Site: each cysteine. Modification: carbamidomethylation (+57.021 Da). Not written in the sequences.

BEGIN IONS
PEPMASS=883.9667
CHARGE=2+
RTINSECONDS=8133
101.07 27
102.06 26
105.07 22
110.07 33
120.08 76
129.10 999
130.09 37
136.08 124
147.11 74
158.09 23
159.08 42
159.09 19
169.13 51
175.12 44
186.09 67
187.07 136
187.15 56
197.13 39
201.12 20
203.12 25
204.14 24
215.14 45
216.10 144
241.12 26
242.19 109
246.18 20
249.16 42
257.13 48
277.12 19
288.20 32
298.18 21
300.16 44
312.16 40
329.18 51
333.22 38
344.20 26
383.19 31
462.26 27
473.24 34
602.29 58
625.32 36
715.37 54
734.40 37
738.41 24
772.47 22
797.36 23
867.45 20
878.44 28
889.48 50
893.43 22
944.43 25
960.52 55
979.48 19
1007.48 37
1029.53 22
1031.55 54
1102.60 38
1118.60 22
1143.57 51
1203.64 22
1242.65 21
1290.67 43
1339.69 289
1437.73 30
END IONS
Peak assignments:
102.06 Imm-E
120.08 Imm-F
129.10 y1-H2O
130.09 y1-NH3
136.08 Imm-Y
147.11 y1
159.08 a2
187.07 b2
246.18 y2
300.16 b3
333.22 y3
344.20 PVF internal
462.26 y4
473.24 PVFE internal
602.29 PVFEE internal
625.32 y5
734.40 y12²⁺
738.41 y6
867.45 y7
1029.53 b9
1143.57 y9
1339.69 y11
Possible sequences:
  DALKPVFEELYESVK: high, 99%
Molecular formula: C82H127N17O26 | Theoretical neutral mass: 1765.9138 Da | Matched intensity: 58% | Protein: Ketol-acid reductoisomerase, mitochondrial (ILV5, A0A1D8PPG7) | Position in protein: 338-352 | Protein's organism: Candida albicans | Neutral mass: 1765.919 Da | Stretches of unproven order: D1-A2, P5-V6, F7-E8

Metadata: The sample was prepared from Candida albicans. Sample details: material: isolated mitochondria; extract: FASP trypsin digest. The proteins underwent trypsin digestion. Setup: LTQ Orbitrap Elite, HCD.